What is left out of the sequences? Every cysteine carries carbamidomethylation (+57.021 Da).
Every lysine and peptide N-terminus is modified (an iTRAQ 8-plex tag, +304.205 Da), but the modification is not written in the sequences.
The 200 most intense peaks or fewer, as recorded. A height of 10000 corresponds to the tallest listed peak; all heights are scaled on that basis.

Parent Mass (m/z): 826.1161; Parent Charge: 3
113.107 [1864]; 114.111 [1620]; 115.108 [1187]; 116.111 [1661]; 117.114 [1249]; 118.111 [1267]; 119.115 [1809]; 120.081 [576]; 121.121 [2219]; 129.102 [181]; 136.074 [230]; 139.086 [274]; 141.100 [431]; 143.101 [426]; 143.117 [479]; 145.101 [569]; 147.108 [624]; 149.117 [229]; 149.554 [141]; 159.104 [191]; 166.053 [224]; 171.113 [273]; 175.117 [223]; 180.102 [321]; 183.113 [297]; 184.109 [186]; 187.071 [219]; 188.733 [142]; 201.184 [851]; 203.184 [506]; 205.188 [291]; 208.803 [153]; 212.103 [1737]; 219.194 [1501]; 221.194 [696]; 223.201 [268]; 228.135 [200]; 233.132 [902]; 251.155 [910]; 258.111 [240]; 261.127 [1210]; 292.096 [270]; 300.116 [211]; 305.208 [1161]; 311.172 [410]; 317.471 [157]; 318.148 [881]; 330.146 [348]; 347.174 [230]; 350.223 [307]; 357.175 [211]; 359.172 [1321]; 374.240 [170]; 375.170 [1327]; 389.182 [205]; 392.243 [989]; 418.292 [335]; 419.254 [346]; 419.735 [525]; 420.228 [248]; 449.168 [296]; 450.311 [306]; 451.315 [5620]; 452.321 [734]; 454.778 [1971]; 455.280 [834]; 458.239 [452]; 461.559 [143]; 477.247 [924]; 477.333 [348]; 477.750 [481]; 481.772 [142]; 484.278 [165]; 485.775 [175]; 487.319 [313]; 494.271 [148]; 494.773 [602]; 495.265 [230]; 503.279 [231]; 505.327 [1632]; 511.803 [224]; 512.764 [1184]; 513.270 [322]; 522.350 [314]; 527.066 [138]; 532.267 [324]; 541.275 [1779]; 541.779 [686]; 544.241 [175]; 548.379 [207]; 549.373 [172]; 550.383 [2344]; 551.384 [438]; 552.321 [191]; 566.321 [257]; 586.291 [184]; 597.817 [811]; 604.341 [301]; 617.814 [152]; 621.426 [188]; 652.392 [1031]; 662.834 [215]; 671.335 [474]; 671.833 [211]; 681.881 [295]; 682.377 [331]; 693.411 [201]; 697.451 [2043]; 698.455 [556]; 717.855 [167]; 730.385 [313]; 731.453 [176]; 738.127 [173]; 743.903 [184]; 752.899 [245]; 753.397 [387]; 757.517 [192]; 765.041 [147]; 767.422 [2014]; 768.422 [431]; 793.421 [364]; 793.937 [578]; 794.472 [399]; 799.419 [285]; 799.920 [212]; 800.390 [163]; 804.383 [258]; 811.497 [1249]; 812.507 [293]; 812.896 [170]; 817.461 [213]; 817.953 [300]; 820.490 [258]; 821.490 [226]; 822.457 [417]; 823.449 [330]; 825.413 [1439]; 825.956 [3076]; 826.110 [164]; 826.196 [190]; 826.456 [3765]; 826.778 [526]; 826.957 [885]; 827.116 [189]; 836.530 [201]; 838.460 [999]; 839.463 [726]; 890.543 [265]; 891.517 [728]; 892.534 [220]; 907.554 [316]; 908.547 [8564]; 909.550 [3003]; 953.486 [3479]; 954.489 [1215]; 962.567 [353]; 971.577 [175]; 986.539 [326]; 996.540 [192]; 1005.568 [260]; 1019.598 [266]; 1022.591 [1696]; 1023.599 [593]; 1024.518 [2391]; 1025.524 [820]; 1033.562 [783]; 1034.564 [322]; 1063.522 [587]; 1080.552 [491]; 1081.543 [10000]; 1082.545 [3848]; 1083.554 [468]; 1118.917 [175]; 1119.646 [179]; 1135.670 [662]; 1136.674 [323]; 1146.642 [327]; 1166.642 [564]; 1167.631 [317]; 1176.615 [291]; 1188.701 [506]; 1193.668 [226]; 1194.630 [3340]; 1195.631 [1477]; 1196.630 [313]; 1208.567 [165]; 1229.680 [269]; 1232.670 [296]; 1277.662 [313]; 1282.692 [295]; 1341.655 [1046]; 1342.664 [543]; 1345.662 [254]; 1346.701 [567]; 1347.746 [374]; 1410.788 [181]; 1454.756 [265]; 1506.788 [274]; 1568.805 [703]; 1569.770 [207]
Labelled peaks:
451.315 → y(1) +K
550.383 → y(2) +V
697.451 → y(3) +F
811.497 → y(4) +N
908.547 → y(5) +P
454.778 → y(5)^2+
1022.591 → y(6) +N
511.803 → y(6)^2+
1135.670 → y(7) +L
1282.692 → y(8) +M[+15.9949]
392.243 → b(1) +S
505.327 → b(2) +I
652.392 → b(3) +F
767.422 → b(4) +D
838.460 → b(5) +A
953.486 → b(6) +D
1024.518 → b(7) +A
1081.543 → b(8) +G
1194.630 → b(9) +I
1341.655 → b(10) +M[+15.9949]
1454.756 → b(11) +L
1568.805 → b(12) +N
794.472 → y(4)-NH3
891.517 → y(5)-NH3
1005.568 → y(6)-NH3
503.279 → y(6)-NH3^2+
487.319 → b(2)-H2O
1063.522 → b(8)-H2O
1176.615 → b(9)-H2O
1277.662 → b(10)-CH4SO
477.333 → a(2)
826.110 → precursor^3+
143.117 → internal GI-CO
171.113 → internal GI
184.109 → internal NP-CO
187.071 → internal DA
212.103 → internal NP
228.135 → internal LN
233.132 → internal IM[+15.9949]-CO
261.127 → internal IM[+15.9949]
318.148 → internal GIM[+15.9949]
357.175 → internal DAGI
359.172 → internal PNF
375.170 → internal M[+15.9949]LN
389.182 → internal AGIM[+15.9949]
449.168 → internal FDAD
458.239 → internal PNFV
113.107 → tag reporter
114.111 → tag reporter
115.108 → tag reporter
116.111 → tag reporter
117.114 → tag reporter
118.111 → tag reporter
119.115 → tag reporter
121.121 → tag reporter
452.321 → y(1) isotope
455.280 → y(5)^2+ isotope
551.384 → y(2) isotope
698.455 → y(3) isotope
768.422 → b(4) isotope
812.507 → y(4) isotope
839.463 → b(5) isotope
909.550 → y(5) isotope
954.489 → b(6) isotope
1023.599 → y(6) isotope
1025.524 → b(7) isotope
1082.545 → b(8) isotope
1083.554 → b(8) 2nd isotope
1136.674 → y(7) isotope
1195.631 → b(9) isotope
1196.630 → b(9) 2nd isotope
1342.664 → b(10) isotope
Interpretation: SIFDADAGIM[+15.9949]LNPNFVK 99%
Modifications: oxidation on M10 | Calculated mass: 2475.3293 Da | Share of listed intensity explained: 65% | Backbone bonds with an ion: 16 of 16 | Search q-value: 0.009 | Taxon: Phaeodactylum tricornutum | Precursor neutral mass: 2475.326 Da | Termini: one end was not made by the enzyme | Residues the ladder does not order: none

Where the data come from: The sample was prepared from Phaeodactylum tricornutum. Experimental condition: material: cells. Cleavage enzyme: trypsin. The experiment used LTQ Orbitrap Velos as its mass spectrometer.